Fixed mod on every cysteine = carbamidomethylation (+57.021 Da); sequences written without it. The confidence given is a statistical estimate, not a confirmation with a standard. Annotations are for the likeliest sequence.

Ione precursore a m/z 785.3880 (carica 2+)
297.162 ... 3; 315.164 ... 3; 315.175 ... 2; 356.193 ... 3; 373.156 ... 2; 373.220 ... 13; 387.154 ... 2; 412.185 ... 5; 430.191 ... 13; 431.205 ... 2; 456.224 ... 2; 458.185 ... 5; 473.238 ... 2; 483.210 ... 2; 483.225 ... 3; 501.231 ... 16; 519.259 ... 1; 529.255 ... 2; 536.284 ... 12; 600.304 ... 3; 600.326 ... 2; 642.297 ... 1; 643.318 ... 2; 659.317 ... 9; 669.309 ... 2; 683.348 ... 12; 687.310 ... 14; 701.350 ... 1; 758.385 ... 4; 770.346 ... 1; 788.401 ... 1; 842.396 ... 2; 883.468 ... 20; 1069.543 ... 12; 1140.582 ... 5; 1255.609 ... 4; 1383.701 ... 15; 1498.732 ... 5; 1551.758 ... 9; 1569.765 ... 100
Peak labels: 373.220 [y3], 536.284 [y4], 683.348 [y5], 883.468 [y7], 1069.543 [y8], 1140.582 [y9], 1255.609 [y10], 1383.701 [y11], 1498.732 [y12], 315.164 [b3], 430.191 [b4], 501.231 [b5], 687.310 [b6], 356.193 [y3-NH3], 519.259 [y4-NH3], 412.185 [b4-H2O], 483.225 [b5-H2O], 669.309 [b6-H2O], 473.238 [a5], 659.317 [a6], 1569.765 [precursor]
Leading candidate: ADKDAWVTFYPTR
Reliability: almost certain
Modifications: none
Error: -0.6 ppm
Bond coverage: 9 of 12
Residues the ladder does not order: V7-T8, P11-R13

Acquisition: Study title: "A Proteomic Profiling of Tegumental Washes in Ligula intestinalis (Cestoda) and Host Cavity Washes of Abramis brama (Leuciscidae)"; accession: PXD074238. The study characterises the host–parasite interface between Ligula intestinalis plerocercoids and their fish host, the common bream. Proteomes of tegumental washes from the parasite surface and of body cavity washes from infected and uninfected bream were compared, with each sample run in duplicate. Sample conditions: extract: PBS wash with protease inhibitors. The protein sample was treated with trypsin for digestion. These spectra were measured on timsTOF Pro.